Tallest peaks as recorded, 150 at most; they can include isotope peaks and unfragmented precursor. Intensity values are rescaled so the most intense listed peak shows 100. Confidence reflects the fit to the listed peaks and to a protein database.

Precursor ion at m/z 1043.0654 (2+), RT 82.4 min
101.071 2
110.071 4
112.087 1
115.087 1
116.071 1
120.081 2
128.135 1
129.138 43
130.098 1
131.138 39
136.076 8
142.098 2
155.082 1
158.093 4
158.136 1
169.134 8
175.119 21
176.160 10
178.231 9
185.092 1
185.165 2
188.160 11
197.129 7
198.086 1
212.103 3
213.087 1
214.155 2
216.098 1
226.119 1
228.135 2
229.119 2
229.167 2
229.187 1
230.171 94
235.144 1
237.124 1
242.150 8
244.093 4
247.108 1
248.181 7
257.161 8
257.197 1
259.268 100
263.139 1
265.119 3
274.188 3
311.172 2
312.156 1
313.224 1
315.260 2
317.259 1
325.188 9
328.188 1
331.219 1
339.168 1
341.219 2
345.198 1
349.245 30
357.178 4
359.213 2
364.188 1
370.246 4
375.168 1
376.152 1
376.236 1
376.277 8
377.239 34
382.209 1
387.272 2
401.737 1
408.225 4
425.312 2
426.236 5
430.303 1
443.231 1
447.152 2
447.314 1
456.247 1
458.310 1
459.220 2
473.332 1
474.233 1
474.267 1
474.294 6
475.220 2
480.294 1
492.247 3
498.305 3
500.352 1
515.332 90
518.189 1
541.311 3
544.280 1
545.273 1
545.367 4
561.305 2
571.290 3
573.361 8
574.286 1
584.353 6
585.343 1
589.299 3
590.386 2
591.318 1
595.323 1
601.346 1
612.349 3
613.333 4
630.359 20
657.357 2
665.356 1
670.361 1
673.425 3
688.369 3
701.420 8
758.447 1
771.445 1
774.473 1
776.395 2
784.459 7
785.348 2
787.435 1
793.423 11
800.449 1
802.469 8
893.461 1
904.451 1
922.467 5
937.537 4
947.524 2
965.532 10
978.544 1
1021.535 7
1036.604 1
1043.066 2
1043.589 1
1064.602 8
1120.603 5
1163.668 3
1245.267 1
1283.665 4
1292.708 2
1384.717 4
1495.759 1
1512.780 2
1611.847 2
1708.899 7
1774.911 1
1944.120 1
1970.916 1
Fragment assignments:
- 175.119: y1 +R
- 274.188: y2 +V
- 387.272: y3 +L
- 458.310: y4 +A
- 515.332: y5 +G
- 630.359: y6 +N[Deamidated]
- 793.423: y7 +Y
- 922.467: y8 +E
- 1021.535: y9 +V
- 1120.603: y10 +V
- 1283.665: y11 +Y
- 1384.717: y12 +T
- 1512.780: y13 +Q
- 1611.847: y14 +V
- 1708.899: y15 +P
- 377.239: b1 +[TMT6plex]-F
- 474.294: b2 +P
- 573.361: b3 +V
- 701.420: b4 +Q
- 802.469: b5 +T
- 965.532: b6 +Y
- 1064.602: b7 +V
- 1163.668: b8 +V
- 1292.708: b9 +E
- 158.093: y1-NH3
- 257.161: y2-NH3
- 370.246: y3-NH3
- 498.305: y5-NH3
- 613.333: y6-NH3
- 776.395: y7-NH3
- 904.451: y8-H2O
- 1495.759: y13-NH3
- 784.459: b5-H2O
- 947.524: b6-H2O
- 349.245: a1
- 545.367: a3
- 673.425: a4
- 774.473: a5
- 937.537: a6
- 1036.604: a7
- 1043.066: precursor++
- 169.134: int PV-CO
- 197.129: int PV
- 228.135: int VQ
- 229.119: int VE
- 235.144: int YV-CO
- 237.124: int TY-CO
- 242.150: int GAL
- 244.093: int N[Deamidated]GA
- 247.108: int TY-H2O
- 263.139: int YV
- 265.119: int TY
- 325.188: int PVQ
- 328.188: int VVE
- 341.219: int GALV
- 357.178: int N[Deamidated]GAL
- 364.188: int TYV
- 426.236: int PVQT
- 492.247: int VQTY
- 589.299: int PVQTY
- 688.369: int PVQTYV
- 101.071: Q immonium
- 112.087: R-NH3 immonium
- 120.081: F immonium
- 136.076: Y immonium
- 230.171: intact tag
- 128.135: reporter ion
- 129.138: reporter ion
- 131.138: reporter ion
Match: [TMT6plex]-FPVQTYVVEYN[Deamidated]GALVR - very strong, 99%
Mods: a TMT 6/10/11-plex tag on the N-terminus and deamidation on N11
Elemental formula: C95[13C]4H150N21[15N]O27
Monoisotopic mass: 2084.1145 Da
Share of listed intensity explained: 70%
Bonds covered: 15 of 15
Protein match: Transcription-repair-coupling factor (mfd, P37474)
Residues: 807-822
Measured neutral mass: 2084.116 Da

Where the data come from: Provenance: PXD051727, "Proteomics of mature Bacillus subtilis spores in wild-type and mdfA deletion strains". Biological source: Bacillus subtilis PY79. Proteins were digested with trypsin. The measurements were made on Orbitrap Fusion.